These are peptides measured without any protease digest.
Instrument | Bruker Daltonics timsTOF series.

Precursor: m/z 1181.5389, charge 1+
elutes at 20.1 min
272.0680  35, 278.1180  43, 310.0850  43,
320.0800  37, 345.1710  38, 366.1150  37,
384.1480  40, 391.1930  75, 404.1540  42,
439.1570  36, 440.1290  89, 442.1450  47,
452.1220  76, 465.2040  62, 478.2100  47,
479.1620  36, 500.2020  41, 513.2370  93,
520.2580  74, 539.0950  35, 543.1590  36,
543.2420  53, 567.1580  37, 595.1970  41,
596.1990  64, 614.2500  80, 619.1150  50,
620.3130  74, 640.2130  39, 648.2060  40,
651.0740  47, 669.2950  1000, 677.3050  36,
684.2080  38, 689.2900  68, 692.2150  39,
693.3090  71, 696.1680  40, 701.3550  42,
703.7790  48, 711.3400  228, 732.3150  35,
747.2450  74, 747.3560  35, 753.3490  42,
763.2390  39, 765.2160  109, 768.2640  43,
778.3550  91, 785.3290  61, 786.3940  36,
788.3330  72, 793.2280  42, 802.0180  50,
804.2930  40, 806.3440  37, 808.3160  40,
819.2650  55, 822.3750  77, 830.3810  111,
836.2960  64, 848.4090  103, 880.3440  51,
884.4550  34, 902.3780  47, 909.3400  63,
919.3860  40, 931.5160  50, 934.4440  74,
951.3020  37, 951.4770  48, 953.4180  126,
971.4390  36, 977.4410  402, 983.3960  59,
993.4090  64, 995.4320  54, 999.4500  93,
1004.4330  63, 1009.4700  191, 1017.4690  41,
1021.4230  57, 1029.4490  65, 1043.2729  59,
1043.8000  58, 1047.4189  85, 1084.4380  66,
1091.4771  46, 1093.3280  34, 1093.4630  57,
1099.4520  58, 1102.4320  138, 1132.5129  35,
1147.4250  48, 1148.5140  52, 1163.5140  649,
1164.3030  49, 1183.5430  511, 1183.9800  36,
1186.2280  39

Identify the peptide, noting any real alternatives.
EVFHPTHEW [firm, 99%]

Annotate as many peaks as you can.
465.2040 -> PTHE internal; 513.2370 -> b4; 669.2950 -> y5; 711.3400 -> b6; 788.3330 -> y6-H2O; 806.3440 -> y6; 830.3810 -> b7-H2O; 848.4090 -> b7; 953.4180 -> y7; 977.4410 -> b8; 1163.5140 -> precursor-H2O

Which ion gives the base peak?
The ion y5 gives the peak at m/z 669.2950; it corresponds to the last 5 residues (PTHEW), charge 1+.

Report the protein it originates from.
Nucleotide exchange factor SIL1 (SIL1, Q9H173), residues 68 to 76.

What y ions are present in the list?
y5, y6 and y7.